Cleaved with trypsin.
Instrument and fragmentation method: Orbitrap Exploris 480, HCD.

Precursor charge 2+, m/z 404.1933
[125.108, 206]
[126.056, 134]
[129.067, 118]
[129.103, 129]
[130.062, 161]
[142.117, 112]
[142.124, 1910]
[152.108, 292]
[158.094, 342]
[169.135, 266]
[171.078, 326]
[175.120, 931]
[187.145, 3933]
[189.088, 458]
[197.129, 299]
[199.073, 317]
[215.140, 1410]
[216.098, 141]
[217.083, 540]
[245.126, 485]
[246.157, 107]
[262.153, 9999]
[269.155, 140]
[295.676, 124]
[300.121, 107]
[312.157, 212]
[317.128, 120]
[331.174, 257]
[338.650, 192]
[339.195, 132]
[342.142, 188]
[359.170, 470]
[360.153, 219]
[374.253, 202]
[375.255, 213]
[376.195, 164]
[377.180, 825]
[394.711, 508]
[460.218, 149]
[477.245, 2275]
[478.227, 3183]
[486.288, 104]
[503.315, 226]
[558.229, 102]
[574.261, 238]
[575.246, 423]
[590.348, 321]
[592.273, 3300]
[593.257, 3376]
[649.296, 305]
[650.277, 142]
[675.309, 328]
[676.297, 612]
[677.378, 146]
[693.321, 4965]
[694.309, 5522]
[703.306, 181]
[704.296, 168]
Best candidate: ITDTN(deam)SR
Assignment confidence: 85%
Modified residues: deamidation on N5 | Chemical formula: C31H54N10O15 | Precursor error: -6.1 ppm | Matched intensity: 64% | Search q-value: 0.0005
Peaks accounted for:
y1-NH3 158.094
y1 175.120
a2 187.145
int(TD-CO) 189.088
b2-H2O 197.129
int(TD-H2O) 199.073
b2 215.140
int(TD) 217.083
y2-NH3 245.126
y2 262.153
b3-H2O 312.157
y6-H2O^2 338.650
y3-H2O 359.170
y3-NH3 360.153
y3 377.180
y4-H2O 460.218
y4 478.227
y5-H2O 575.246
y5 593.257
y6-H2O 676.297
y6 694.309